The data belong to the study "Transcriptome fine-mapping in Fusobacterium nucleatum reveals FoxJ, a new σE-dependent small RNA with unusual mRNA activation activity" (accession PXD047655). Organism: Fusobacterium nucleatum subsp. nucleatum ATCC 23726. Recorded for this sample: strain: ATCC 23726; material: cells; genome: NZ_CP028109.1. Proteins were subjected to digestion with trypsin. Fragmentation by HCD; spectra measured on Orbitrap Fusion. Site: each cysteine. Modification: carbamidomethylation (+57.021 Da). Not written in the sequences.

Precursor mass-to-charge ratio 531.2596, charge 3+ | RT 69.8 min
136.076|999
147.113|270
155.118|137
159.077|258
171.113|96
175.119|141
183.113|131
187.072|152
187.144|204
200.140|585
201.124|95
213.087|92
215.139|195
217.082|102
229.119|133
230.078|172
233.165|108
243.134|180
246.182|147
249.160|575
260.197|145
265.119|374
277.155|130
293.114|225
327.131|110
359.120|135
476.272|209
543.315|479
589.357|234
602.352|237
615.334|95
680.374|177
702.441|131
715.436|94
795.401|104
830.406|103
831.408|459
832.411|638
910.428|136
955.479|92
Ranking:
#1 LYEYLDDHPDIAK (confidence 99%)
Calculated mass: 1590.7566 Da
Cleavages seen: 6 of 12
Protein match: Cytidylyltransferase (spsF, D5RFG0)
Residues: 554-566
Organism: Fusobacterium nucleatum
Observed mass: 1590.757 Da
Order not fixed by the main ion series: L1-Y2, E3-L5, P9-A12
Marked peaks: 136.076 [imm Y], 200.140 [y(2)-H2O], 249.160 [a(2)], 543.315 [y(5)], 147.113 [y(1)], 680.374 [y(6)], 910.428 [y(8)], 277.155 [b(2)], 795.401 [y(7)], 201.124 [y(2)-NH3]